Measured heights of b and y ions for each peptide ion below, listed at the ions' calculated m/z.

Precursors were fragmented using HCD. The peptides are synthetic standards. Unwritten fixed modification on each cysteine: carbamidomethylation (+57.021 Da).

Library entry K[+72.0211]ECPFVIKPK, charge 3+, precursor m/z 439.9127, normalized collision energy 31
147.113 = 596 <y1>
243.176 = 114 <y4²⁺>
244.166 = 1000 <y2>
292.710 = 38 <y5²⁺>
330.166 = 250 <b2>
372.261 = 124 <y3>
414.771 = 110 <y7²⁺>
485.345 = 658 <y4>
537.786 = 42 <b8²⁺>
584.413 = 393 <y5>
731.481 = 64 <y6>
828.534 = 22 <y7>

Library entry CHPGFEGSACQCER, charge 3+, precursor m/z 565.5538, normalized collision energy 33
175.119 = 246 <y1>
232.600 = 15 <y3²⁺>
298.097 = 441 <b2>
304.162 = 103 <y2>
364.645 = 92 <b6²⁺>
376.644 = 197 <y5²⁺>
393.155 = 46 <b7²⁺>
395.150 = 17 <b3>
412.163 = 26 <y6²⁺>
436.671 = 47 <b8²⁺>
452.171 = 94 <b4>
464.192 = 472 <y3>
592.251 = 770 <y4>
599.240 = 241 <b5>
728.282 = 130 <b6>
752.281 = 1000 <y5>
785.304 = 225 <b7>
823.319 = 378 <y6>
872.336 = 153 <b8>
910.351 = 71 <y7>
943.373 = 132 <b9>
967.372 = 154 <y8>

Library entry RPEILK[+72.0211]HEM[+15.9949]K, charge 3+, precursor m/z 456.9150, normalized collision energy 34
147.113 = 248 <y1>
254.161 = 288 <b2>
280.628 = 66 <y4²⁺>
294.148 = 201 <y2>
380.687 = 34 <y5²⁺>
383.204 = 1000 <b3>
423.191 = 50 <y3>
473.777 = 190 <b7²⁺>
496.288 = 733 <b4>
538.298 = 249 <b8²⁺>
560.250 = 337 <y4>
609.372 = 553 <b5>
760.366 = 123 <y5>
809.488 = 521 <b6>
873.450 = 49 <y6>
946.547 = 63 <b7>

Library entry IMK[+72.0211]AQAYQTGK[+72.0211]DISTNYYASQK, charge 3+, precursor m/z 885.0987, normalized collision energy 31
138.089 = 6 <y2²⁺>
147.113 = 330 <y1>
245.132 = 198 <b2>
275.171 = 117 <y2>
322.675 = 83 <b5²⁺>
358.194 = 208 <b6²⁺>
362.203 = 581 <y3>
433.241 = 469 <y4>
445.248 = 586 <b3>
516.285 = 409 <b4>
531.249 = 306 <y9²⁺>
596.304 = 491 <y5>
644.344 = 144 <b5>
682.848 = 26 <b11²⁺>
715.381 = 425 <b6>
740.361 = 44 <b12²⁺>
745.362 = 67 <y12²⁺>
759.367 = 275 <y6>
873.410 = 506 <y7>
878.444 = 262 <b7>
888.426 = 48 <y15²⁺>
974.458 = 532 <y8>
1006.503 = 248 <b8>
1029.496 = 7 <b17²⁺>
1061.490 = 1000 <y9>
1069.505 = 95 <y18²⁺>
1111.028 = 26 <b18²⁺>
1164.572 = 101 <b10>
1174.574 = 183 <y10>
1190.062 = 19 <b20²⁺>
1270.602 = 19 <y21²⁺>
1289.601 = 299 <y11>
1479.715 = 95 <b12>
1546.738 = 174 <y13>
1647.786 = 50 <y14>

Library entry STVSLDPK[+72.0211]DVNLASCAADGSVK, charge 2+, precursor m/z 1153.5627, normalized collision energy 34
147.113 = 326 <y1>
189.087 = 662 <b2>
246.181 = 219 <y2>
288.155 = 388 <b3>
333.213 = 210 <y3>
375.187 = 627 <b4>
390.235 = 1000 <y4>
505.262 = 399 <y5>
576.299 = 409 <y6>
647.336 = 464 <y7>

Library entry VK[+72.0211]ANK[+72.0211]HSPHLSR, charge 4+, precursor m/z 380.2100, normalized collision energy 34
175.119 = 803 <y1>
256.651 = 328 <y4²⁺>
262.151 = 506 <y2>
300.192 = 225 <b2>
305.177 = 269 <y5²⁺>
348.693 = 151 <y6²⁺>
375.235 = 781 <y3>
381.868 = 639 <b9³⁺>
512.294 = 355 <y4>
609.347 = 1000 <y5>
696.379 = 562 <y6>
833.438 = 220 <y7>

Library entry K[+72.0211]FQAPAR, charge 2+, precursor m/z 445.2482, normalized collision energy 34
175.119 = 828 <y1>
246.156 = 23 <y2>
343.209 = 320 <y3>
348.192 = 126 <b2>
414.246 = 498 <y4>
476.250 = 94 <b3>
542.305 = 1000 <y5>
547.287 = 35 <b4>
689.373 = 735 <y6>

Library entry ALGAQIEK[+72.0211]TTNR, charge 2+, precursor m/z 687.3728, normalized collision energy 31
175.119 = 180 <y1>
185.128 = 488 <b2>
242.150 = 846 <b3>
289.162 = 118 <y2>
313.187 = 266 <b4>
390.210 = 195 <y3>
410.712 = 14 <y6²⁺>
441.246 = 228 <b5>
442.248 = 132 <b8²⁺>
467.254 = 23 <y7²⁺>
491.257 = 500 <y4>
531.283 = 25 <y8²⁺>
543.295 = 3 <b10²⁺>
554.330 = 51 <b6>
566.801 = 17 <y9²⁺>
651.854 = 12 <y11²⁺>
683.372 = 21 <b7>
691.373 = 495 <y5>
820.416 = 1000 <y6>
883.488 = 3 <b8>
933.500 = 885 <y7>
984.536 = 1 <b9>
1061.559 = 481 <y8>
1132.596 = 107 <y9>
1189.617 = 457 <y10>
1199.627 = 8 <b11>
1302.701 = 8 <y11>

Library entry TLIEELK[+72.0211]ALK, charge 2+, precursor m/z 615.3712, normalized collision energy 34
147.113 = 125 <y1>
215.139 = 954 <b2>
260.197 = 86 <y2>
328.223 = 41 <b3>
331.234 = 209 <y3>
457.266 = 31 <b4>
531.350 = 255 <y4>
644.434 = 204 <y5>
773.477 = 458 <y6>
902.519 = 973 <y7>
1015.603 = 1000 <y8>

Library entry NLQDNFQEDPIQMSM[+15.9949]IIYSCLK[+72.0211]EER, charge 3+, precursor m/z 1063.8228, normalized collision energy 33
175.119 = 1000 <y1>
228.134 = 580 <b2>
304.162 = 685 <y2>
356.193 = 387 <b3>
433.204 = 942 <y3>
471.220 = 254 <b4>
585.263 = 406 <b5>
633.320 = 845 <y4>
732.331 = 588 <b6>
746.404 = 495 <y5>
860.390 = 254 <b7>
989.432 = 250 <b8>
1104.459 = 696 <b9>
1314.596 = 408 <b11>
1442.655 = 315 <b12>

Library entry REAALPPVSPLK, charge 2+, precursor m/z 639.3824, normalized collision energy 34
147.113 = 612 <y1>
260.197 = 188 <y2>
286.151 = 23 <b2>
319.685 = 373 <b6²⁺>
357.250 = 853 <y3>
368.211 = 157 <b7²⁺>
417.745 = 41 <b8²⁺>
428.225 = 109 <b4>
444.282 = 453 <y4>
461.261 = 71 <b9²⁺>
509.788 = 24 <b10²⁺>
541.309 = 1000 <b5>
543.350 = 22 <y5>
566.330 = 15 <b11²⁺>
638.362 = 75 <b6>
640.403 = 79 <y6>
735.415 = 31 <b7>
737.456 = 355 <y7>
834.483 = 494 <b8>
850.540 = 18 <y8>
921.515 = 998 <b9>
992.614 = 25 <y10>
1121.656 = 31 <y11>
1131.652 = 201 <b11>